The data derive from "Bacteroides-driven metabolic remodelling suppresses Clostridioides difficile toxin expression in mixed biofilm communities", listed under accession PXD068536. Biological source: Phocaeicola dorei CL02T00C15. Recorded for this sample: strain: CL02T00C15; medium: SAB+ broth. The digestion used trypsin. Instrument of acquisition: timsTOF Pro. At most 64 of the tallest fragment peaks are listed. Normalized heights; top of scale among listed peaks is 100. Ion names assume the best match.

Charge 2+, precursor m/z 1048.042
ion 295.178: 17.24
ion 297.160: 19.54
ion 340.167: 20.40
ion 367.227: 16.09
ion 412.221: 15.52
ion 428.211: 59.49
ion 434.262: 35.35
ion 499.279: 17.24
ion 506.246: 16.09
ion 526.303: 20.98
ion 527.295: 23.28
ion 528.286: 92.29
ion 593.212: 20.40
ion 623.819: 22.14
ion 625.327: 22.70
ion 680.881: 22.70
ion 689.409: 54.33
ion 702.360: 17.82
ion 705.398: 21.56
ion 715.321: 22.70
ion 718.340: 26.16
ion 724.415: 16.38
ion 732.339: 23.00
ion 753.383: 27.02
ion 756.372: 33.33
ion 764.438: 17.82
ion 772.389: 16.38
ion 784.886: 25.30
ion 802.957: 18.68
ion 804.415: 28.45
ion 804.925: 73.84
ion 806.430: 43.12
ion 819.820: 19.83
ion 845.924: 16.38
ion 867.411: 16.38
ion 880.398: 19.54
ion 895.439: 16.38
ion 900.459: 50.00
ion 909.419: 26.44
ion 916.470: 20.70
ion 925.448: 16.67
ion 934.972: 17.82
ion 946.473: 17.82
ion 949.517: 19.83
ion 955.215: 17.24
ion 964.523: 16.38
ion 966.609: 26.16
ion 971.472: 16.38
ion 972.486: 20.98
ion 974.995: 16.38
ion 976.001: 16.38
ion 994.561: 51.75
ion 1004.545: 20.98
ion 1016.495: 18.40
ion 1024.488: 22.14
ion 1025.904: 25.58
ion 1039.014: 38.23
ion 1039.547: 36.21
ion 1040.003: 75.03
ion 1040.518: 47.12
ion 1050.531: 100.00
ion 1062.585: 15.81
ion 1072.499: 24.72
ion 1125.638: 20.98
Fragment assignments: 434.262 -> y4 | 625.327 -> b6-NH3 | 689.409 -> y7 | 732.339 -> b14++ | 753.383 -> b7-H2O | 925.448 -> b18++ | 974.995 -> b19++ | 994.561 -> y10 | 1039.547 -> precursor-NH3++
Best candidate: VKEGDLEQAMAAYGVVTSVK [very likely]
PTMs: none; Formula: C91H151N23O31S; Theoretical neutral mass: 2094.0667 Da; Matched intensity: 16%; Bond coverage: 6 of 19; Neutral mass: 2094.069 Da